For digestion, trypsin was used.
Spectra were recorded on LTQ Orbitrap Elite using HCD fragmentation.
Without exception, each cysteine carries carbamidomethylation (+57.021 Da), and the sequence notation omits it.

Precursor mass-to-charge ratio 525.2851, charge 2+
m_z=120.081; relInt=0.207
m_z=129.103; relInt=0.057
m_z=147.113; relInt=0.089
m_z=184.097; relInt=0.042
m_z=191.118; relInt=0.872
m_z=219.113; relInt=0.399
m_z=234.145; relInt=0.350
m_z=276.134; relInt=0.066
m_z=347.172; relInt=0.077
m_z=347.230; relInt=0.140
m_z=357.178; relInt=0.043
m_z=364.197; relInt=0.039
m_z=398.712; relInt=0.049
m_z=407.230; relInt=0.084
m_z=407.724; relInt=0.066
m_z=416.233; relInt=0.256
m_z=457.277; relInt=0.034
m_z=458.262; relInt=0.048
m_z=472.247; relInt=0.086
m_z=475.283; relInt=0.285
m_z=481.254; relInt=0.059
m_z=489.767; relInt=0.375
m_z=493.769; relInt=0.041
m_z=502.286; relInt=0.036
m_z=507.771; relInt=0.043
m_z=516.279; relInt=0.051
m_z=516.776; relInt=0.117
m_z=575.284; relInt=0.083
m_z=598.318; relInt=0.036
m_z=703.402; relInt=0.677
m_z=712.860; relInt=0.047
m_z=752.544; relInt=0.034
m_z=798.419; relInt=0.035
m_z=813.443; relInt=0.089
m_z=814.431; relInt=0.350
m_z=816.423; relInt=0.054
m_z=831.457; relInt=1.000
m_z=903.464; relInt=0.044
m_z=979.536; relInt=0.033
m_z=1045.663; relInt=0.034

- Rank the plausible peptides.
  AFQK(succ)QLSK
P(correct): 0.99

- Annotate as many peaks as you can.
  * 147.11 = y1
* 234.15 = y2
* 347.23 = y3
* 475.28 = y4
* 703.40 = y5
* 831.46 = y6
* 416.23 = y6^2
* 489.77 = y7^2
* 219.11 = b2
* 347.17 = b3
* 575.28 = b4
* 816.42 = b6
* 903.46 = b7
* 129.10 = y1-H2O
* 457.28 = y4-H2O
* 458.26 = y4-NH3
* 813.44 = y6-H2O
* 814.43 = y6-NH3
* 407.23 = y6-H2O^2
* 407.72 = y6-NH3^2
* 481.25 = y7-NH3^2
* 798.42 = b6-H2O
* 191.12 = a2
* 516.28 = precursor-H2O^2
* 516.78 = precursor-NH3^2
* 276.13 = internal-FQ
* 357.18 = internal-QK(succ)
* 598.32 = internal-QK(succ)QL
* 120.08 = Imm-F

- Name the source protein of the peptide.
  Prohibitin-2 (PHB2, P50085), residues 14 to 21.

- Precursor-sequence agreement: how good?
  Theory gives m/z 525.2849; the error is then +0.3 ppm.

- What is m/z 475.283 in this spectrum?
  Peak m/z 475.283 -> y4: the last 4 residues (QLSK), charge 1+.

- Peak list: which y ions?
  y1, y2, y3, y4, y5, y6 and y7.